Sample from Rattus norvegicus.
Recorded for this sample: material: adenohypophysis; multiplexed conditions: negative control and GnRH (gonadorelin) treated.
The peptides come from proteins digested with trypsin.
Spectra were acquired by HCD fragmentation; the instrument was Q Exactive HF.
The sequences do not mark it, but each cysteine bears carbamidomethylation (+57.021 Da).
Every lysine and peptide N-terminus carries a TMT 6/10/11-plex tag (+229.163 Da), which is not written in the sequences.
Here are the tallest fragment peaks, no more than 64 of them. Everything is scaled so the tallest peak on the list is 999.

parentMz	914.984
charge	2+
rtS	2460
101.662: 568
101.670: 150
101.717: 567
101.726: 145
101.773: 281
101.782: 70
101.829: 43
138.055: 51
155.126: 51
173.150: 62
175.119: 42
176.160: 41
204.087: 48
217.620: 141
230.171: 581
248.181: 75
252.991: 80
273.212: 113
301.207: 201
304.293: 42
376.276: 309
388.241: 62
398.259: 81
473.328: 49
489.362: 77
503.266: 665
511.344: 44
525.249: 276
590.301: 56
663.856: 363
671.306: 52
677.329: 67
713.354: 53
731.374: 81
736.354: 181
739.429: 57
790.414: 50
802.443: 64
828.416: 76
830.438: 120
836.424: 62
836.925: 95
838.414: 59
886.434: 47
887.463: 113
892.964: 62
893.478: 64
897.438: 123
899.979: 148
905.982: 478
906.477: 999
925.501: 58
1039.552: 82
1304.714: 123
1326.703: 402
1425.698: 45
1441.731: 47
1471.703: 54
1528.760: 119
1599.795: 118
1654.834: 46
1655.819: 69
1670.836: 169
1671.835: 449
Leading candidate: not identified
Neutral mass: 1827.953 Da